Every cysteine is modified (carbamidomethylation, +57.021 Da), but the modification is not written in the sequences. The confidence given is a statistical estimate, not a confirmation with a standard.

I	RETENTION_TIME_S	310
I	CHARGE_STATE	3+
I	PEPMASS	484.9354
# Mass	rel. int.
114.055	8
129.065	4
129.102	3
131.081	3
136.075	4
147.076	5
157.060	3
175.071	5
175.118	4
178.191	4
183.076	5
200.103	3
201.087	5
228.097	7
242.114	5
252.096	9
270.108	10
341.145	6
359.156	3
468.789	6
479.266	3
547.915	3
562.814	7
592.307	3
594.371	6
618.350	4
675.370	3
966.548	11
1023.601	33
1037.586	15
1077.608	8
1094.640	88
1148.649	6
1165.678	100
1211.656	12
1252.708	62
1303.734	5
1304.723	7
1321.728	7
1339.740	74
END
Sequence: (+42.01)-ASSAASSVRPPRPK - confident, 99%
Formula: C61H105N21O20; Precursor error: -0.1 ppm; Bonds covered: 7 of 13; Neutral mass: 1451.784 Da
Peak assignments: 1165.68 = y11, 1094.64 = y10, 1339.74 = y13, 1252.71 = y12, 1023.60 = y9, 270.11 = b3-H2O, 114.06 = b1, 1077.61 = y10-NH3, 1321.73 = y13-H2O, 1148.65 = y11-NH3, 594.37 = y5, 468.79 = y8++, 341.15 = b4-H2O, 175.07 = int SS, 183.08 = b2-H2O, 201.09 = b2, 147.08 = int SS-CO, 618.35 = y12-NH3++, 359.16 = b4, 157.06 = int SS-H2O, 129.10 = y1-H2O

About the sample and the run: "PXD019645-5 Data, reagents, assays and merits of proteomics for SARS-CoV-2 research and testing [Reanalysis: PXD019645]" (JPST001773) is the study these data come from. The proteins had been digested by trypsin. MS/MS acquired on Orbitrap Fusion Lumos.